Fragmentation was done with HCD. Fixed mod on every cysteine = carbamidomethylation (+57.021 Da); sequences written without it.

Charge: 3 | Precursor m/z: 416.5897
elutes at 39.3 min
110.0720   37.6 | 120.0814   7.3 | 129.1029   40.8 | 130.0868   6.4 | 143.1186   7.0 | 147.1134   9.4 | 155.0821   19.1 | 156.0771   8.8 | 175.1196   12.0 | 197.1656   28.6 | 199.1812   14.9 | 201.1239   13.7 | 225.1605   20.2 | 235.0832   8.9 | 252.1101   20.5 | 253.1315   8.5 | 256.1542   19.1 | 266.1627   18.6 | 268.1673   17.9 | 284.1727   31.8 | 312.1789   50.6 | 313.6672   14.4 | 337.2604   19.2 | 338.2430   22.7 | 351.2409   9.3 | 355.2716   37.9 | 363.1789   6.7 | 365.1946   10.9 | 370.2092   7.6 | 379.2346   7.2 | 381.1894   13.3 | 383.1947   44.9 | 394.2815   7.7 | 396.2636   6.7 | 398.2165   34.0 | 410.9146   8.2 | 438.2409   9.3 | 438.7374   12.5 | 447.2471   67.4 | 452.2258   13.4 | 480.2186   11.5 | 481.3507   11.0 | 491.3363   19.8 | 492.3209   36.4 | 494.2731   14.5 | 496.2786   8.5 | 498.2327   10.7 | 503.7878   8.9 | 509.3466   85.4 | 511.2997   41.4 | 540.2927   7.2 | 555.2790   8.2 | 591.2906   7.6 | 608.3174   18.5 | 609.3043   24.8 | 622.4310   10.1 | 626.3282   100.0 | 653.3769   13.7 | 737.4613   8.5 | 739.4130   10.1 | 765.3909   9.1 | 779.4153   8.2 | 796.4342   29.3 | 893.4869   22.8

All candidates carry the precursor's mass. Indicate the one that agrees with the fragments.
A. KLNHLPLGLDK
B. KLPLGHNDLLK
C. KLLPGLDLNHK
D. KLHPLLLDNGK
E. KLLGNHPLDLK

Option C. Matching the b and y ions to the spectrum gives 2 for A, 7 for B, 17 for C, 2 for D and 5 for E.

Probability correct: 0.99
Fragment ions: 110.0720 [imm. H] | 129.1029 [y1-H2O] | 130.0868 [y1-NH3] | 147.1134 [y1] | 155.0821 [internal PG] | 225.1605 [b2-NH3] | 252.1101 [internal NH] | 256.1542 [y4^2+] | 266.1627 [y2-H2O] | 268.1673 [internal LPG] | 284.1727 [y2] | 313.6672 [y5^2+] | 337.2604 [b3-H2O] | 338.2430 [b3-NH3] | 355.2716 [b3] | 365.1946 [internal LNH] | 370.2092 [y6^2+] | 381.1894 [y3-NH3] | 383.1947 [internal PGLD] | 398.2165 [y3] | 410.9146 [precursor-NH3^3+] | 438.2409 [y8-H2O^2+] | 438.7374 [y8-NH3^2+] | 447.2471 [y8^2+] | 480.2186 [internal DLNH] | 481.3507 [a5] | 491.3363 [b5-H2O] | 492.3209 [b5-NH3] | 494.2731 [y4-NH3] | 496.2786 [internal PGLDL] | 503.7878 [y9^2+] | 509.3466 [b5] | 511.2997 [y4] | 608.3174 [y5-H2O] | 609.3043 [y5-NH3] | 622.4310 [b6] | 626.3282 [y5] | 737.4613 [b7] | 739.4130 [y6] | 796.4342 [y7] | 893.4869 [y8]